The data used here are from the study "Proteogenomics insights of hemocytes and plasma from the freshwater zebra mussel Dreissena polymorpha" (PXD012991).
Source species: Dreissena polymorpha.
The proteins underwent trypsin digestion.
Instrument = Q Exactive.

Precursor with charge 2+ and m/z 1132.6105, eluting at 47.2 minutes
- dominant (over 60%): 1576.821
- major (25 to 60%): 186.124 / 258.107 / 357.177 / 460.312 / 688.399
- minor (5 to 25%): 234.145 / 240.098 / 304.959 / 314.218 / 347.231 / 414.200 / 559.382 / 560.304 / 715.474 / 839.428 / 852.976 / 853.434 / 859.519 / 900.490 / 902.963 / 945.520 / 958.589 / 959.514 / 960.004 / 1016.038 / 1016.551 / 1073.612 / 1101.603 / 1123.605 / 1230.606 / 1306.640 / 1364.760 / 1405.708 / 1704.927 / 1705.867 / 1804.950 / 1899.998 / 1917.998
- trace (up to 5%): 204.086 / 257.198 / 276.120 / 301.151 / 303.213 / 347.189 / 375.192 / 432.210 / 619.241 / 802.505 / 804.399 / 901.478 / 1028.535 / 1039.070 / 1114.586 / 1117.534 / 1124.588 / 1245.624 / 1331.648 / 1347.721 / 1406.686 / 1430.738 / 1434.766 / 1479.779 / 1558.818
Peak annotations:
234.145,y2 +SK
347.231,y3 +L
460.312,y4 +L
559.382,y5 +V
715.474,y7 +GV
802.505,y8 +S
859.519,y9 +G
958.589,y10 +V
1073.612,y11 +D
1364.760,y13 +QY
1479.779,y14 +D
1576.821,y15 +P
1704.927,y16 +K
852.976,y16(2+)
945.520,y18(2+) +GK
276.120,b3 +STS
375.192,b4 +V
432.210,b5 +G
560.304,b6 +K
688.399,b7 +K
900.490,b9 +PD
1028.535,b10 +Q
1306.640,b12 +YD
1405.708,b13 +V
1705.867,b17
853.434,b17(2+)
902.963,b18(2+) +V
1917.998,b19 +L
959.514,b19(2+)
1016.038,b20(2+) +L
1347.721,y13-NH3
1558.818,y15-H2O
258.107,b3-H2O
357.177,b4-H2O
414.200,b5-H2O
1899.998,b19-H2O
1123.605,precursor-H2O(2+)
186.124,int GK
257.198,int KK
301.151,int VGSG
314.218,int GKK
619.241,int PDQYD
Match: STSVGKKPDQYDVGSGVVLLSK
Confidence in the match: 99%
Lower-ranked matches: none in contention
Formula: C99H166N26O34
Calculated mass: 2263.2060 Da
Intensity explained: 82%
Backbone bonds with an ion: 17 of 21
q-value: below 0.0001
From protein: Uncharacterized protein (DPMN_074247, A0A9D3YEM0)
Residues: 227-248
Protein's organism: Dreissena polymorpha
Measured neutral mass: 2263.206 Da
Order not shown by the fragments: S1-S3, G16-V17, S21-K22